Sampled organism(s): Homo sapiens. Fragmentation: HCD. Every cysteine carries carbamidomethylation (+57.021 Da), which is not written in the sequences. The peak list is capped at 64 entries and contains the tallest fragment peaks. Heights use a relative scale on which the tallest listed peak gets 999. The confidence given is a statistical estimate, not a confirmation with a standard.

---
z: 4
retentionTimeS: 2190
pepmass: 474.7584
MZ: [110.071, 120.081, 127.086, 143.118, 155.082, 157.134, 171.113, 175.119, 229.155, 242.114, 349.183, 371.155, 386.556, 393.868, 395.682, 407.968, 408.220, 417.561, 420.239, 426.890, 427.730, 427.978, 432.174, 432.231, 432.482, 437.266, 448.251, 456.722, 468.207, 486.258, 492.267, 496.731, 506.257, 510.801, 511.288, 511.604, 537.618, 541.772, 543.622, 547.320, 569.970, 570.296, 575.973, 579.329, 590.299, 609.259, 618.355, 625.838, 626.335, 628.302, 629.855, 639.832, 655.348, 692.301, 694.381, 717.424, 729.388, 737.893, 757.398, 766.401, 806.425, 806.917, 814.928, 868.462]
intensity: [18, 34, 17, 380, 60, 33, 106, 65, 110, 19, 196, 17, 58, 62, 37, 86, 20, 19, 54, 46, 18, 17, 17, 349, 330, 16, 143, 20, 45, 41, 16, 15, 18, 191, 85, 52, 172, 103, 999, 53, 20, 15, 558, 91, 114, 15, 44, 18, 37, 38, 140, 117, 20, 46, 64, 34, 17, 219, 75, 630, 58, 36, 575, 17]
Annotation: y1 +R (175.119), y3 +SS (349.183), y4 +V (448.251), y5 +V (547.320), y6 +A (618.355), y7 +V (717.424), y8++ +R (437.266), y9++ +F (510.801), y10++ +H (579.329), y10+++ (386.556), y11++ +T (629.855), y11+++ (420.239), y12++ +E (694.381), y13++ +S (737.893), y13+++ (492.267), y14++ +G (766.401), y15++ +P (814.928), y15+++ (543.622), y15++++ (407.968), y16+++ +P (575.973), y16++++ (432.231), b2 +AV (171.113), b11++ (590.299), b11+++ (393.868), b12++ +V (639.832), b12+++ (426.890), y14-H2O++ (757.398), a2 (143.118), internal-PG-CO (127.086), internal-PG (155.082), internal-PGS (242.114), internal-PGSE (371.155), internal-PPGSE (468.207), internal-PGSETH (609.259), immonium H (110.071), immonium F (120.081), y15++++ 13C (408.220), y16++++ 13C (432.482)
Suggested sequence: AVPPGSETHFRVAVVSSR (near certain)
PTMs: none | Calculated monoisotopic mass: 1895.0013 Da | Error: +1.7 ppm | Share of listed intensity explained: 85% | Protein match: BolA-like protein 1 (BOLA1, Q9Y3E2) | Order taken from the database: A1-V2